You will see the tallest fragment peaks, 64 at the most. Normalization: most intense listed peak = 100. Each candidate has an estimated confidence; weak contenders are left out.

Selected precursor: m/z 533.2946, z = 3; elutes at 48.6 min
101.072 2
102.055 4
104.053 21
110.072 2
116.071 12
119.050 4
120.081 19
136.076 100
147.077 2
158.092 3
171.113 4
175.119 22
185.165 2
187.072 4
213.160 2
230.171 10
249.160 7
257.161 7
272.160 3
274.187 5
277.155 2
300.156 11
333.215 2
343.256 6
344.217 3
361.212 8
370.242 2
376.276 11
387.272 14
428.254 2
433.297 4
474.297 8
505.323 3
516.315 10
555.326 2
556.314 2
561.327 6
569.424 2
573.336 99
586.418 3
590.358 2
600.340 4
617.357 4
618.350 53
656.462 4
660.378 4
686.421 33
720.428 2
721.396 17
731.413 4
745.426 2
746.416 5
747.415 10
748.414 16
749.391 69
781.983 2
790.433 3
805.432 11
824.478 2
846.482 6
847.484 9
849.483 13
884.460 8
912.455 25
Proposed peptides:
* [TMT6plex]-MISGMYLGEIVR [0.99]
Modified residues: a TMT 6/10/11-plex tag on the N-terminus
Molecular formula: C68[13C]4H121N16[15N]O19S2
Bonds covered: 11 of 11
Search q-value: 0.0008
Precursor neutral mass: 1596.862 Da
Order not fixed by the main ion series: none
Interpreted peaks:
101.072 2 ?
102.055 4 imm(E)
104.053 21 imm(M)
110.072 2 ?
116.071 12 ?
119.050 4 ?
120.081 19 ?
136.076 100 imm(Y)
147.077 2 ?
158.092 3 y1-NH3
171.113 4 internal LG
175.119 22 y1
185.165 2 internal IV-CO
187.072 4 internal GE
213.160 2 internal IV
230.171 10 tag ion
249.160 7 internal YL-CO
257.161 7 y2-NH3
272.160 3 ?
274.187 5 y2
277.155 2 internal YL
300.156 11 internal LGE
333.215 2 a1
343.256 6 ?
344.217 3 ?
361.212 8 b1
370.242 2 y3-NH3
376.276 11 ?
387.272 14 y3
428.254 2 ?
433.297 4 ?
474.297 8 b2
505.323 3 ?
516.315 10 y4
555.326 2 y5-H2O
556.314 2 y5-NH3
561.327 6 b3
569.424 2 ?
573.336 99 y5
586.418 3 ?
590.358 2 a4
600.340 4 b4-H2O
617.357 4 ?
618.350 53 b4
656.462 4 ?
660.378 4 ?
686.421 33 y6
720.428 2 ?
721.396 17 a5
731.413 4 ?
745.426 2 ?
746.416 5 ?
747.415 10 ?
748.414 16 ?
749.391 69 b5
781.983 2 ?
790.433 3 ?
805.432 11 ?
824.478 2 ?
846.482 6 ?
847.484 9 ?
849.483 13 y7
884.460 8 a6
912.455 25 b6

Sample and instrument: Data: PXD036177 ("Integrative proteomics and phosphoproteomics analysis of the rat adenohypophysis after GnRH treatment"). Derived from Rattus norvegicus. Recorded for this sample: material: adenohypophysis; multiplexed conditions: negative control and GnRH (gonadorelin) treated. Cleaved with trypsin. Acquired on Q Exactive HF with HCD.